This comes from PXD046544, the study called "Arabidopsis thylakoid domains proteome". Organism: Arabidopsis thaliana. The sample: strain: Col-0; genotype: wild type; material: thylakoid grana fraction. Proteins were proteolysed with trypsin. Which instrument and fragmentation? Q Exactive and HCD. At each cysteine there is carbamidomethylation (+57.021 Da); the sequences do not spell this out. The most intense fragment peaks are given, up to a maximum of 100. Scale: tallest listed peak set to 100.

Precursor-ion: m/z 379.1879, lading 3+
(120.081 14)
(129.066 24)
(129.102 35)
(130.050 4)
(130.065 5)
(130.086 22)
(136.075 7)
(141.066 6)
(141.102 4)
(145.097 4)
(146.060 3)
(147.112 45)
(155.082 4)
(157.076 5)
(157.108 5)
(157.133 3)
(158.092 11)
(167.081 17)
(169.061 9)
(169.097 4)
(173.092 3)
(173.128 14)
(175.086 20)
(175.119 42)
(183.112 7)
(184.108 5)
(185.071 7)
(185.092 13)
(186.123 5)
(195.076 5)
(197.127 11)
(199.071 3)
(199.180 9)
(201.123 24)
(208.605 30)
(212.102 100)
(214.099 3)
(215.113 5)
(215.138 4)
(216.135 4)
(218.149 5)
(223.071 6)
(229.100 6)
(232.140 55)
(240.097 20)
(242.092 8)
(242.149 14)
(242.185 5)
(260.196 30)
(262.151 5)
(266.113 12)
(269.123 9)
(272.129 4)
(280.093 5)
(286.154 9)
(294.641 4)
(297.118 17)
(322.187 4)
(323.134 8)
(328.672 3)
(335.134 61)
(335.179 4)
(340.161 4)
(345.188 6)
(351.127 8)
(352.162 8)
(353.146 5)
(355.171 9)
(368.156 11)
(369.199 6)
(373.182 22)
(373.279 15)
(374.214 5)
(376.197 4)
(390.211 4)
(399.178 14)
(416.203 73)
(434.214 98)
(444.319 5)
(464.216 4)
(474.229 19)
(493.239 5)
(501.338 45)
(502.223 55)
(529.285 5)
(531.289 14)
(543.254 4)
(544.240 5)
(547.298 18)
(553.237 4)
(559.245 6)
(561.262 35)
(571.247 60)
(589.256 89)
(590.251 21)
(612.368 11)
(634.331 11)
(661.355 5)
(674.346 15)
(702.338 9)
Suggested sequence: RESESLW(+15.99)GR
Confidence in the match: high
Runners-up: none
PTMs: oxidation on W7 | Theoretical neutral mass: 1134.5418 Da | Precursor error: +0.1 ppm | Explained intensity: 42% | Source protein: Photosystem II protein D1 (psbA, P83755) | Location: 8-16 | Species: Arabidopsis thaliana | Residues the ladder does not order: R1-E2
Matched peaks:
y1-H2O+	157.11
y1-NH3+	158.09
y1+	175.12
y2-NH3+	215.11
y2+	232.14
b2-NH3+	269.12
b2+	286.15
a3+	345.19
b3-H2O+	355.17
b3+	373.18
y3-H2O+	416.20
y3+	434.21
a4+	474.23
b4+	502.22
y4-H2O+	529.29
y4+	547.30
a5+	561.26
b5-H2O+	571.25
b5+	589.26
y5+	634.33
a6+	674.35
b6+	702.34